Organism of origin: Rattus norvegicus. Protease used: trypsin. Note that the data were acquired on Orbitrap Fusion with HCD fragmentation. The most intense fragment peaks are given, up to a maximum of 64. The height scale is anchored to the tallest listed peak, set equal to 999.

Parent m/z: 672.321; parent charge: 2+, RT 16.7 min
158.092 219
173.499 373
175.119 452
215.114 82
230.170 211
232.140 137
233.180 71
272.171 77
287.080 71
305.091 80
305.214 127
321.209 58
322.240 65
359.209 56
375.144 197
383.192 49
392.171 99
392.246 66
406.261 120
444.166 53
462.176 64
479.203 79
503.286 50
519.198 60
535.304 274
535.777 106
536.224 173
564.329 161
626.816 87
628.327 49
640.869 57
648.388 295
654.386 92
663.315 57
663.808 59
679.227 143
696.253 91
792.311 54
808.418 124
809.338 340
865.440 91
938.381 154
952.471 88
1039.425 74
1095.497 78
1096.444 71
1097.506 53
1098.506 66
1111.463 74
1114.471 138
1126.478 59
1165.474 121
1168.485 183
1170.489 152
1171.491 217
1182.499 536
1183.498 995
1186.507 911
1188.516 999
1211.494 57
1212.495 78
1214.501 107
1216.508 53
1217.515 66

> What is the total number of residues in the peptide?
The peptide is 9 residues long.

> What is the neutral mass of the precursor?
With 1.00728 as the proton mass, (m/z − 1.00728) × 2 = 1342.627 Da.

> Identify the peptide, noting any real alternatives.
(tmtpro)-TELC(cam)GSC(cam)GR, probability 99%

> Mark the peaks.
158.092,y(1)-NH3
175.119,y(1)
215.114,y(2)-NH3
232.140,y(2)
287.080,int(C(cam)GS-H2O)
305.091,int(C(cam)GS)
305.214,cleaved tag
375.144,y(3)-NH3
392.171,y(3)
406.261,b(1)
462.176,y(4)-NH3
479.203,y(4)
519.198,y(5)-NH3
535.304,b(2)
536.224,y(5)
648.388,b(3)
663.315,precursor-H2O^2
663.808,precursor-NH3^2
679.227,y(6)-NH3
696.253,y(6)
792.311,y(7)-NH3
808.418,b(4)
809.338,y(7)
865.440,b(5)
938.381,y(8)
952.471,b(6)

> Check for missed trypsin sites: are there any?
No missed sites.

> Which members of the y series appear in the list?
y1, y2, y3, y4, y5, y6, y7 and y8.